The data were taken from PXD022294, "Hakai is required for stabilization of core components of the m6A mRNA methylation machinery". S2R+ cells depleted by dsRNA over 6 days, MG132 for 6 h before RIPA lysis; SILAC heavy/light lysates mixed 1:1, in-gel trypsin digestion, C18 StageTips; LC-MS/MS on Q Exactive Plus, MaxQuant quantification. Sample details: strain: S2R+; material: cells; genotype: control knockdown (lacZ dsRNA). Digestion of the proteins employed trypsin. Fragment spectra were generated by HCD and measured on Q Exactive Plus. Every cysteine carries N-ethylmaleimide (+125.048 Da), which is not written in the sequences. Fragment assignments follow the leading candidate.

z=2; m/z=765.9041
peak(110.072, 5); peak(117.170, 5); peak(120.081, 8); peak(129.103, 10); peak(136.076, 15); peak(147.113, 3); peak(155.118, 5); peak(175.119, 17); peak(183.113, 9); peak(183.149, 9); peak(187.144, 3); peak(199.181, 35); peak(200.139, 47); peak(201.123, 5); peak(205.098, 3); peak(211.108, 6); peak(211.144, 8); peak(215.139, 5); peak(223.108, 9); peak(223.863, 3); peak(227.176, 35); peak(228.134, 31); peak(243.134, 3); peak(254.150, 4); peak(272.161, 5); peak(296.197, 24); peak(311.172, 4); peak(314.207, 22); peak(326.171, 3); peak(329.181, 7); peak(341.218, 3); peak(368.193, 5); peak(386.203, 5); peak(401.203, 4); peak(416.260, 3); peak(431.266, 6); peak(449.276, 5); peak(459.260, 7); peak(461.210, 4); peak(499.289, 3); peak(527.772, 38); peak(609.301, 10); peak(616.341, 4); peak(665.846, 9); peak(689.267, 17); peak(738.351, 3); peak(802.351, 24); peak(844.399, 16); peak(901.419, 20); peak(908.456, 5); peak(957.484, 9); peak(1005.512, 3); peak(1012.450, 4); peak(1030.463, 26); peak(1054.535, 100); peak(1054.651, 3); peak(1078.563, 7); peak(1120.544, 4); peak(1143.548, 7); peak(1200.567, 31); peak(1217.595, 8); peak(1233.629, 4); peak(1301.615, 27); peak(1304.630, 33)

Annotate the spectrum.
175.12	y1+ +R
416.26	y4+ +AAV
616.34	y6+ +AE
844.40	y7+ +C
957.48	y8+ +L
1054.54	y9+ +P
527.77	y9++
1217.60	y10+ +Y
609.30	y10++
1304.63	y11+ +S
227.18	b2+ +LL
314.21	b3+ +S
1200.57	y10-NH3+
296.20	b3-H2O+
459.26	b4-H2O+
199.18	a2+
183.11	internal LS-H2O
183.15	internal PL-CO
201.12	internal LS
211.14	internal PL
136.08	imm Y

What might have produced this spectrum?
#1 LLSYPLCAEAAVR	99%

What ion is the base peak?
m/z 1054.535 corresponds to y9+, i.e. the last 9 residues (PLCAEAAVR), charge 1+.

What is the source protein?
E3 ubiquitin-protein ligase listerin (Ltn1, Q9VW09), residues 702 to 714.

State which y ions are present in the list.
y1, y4, y6, y7, y8, y9, y10 and y11.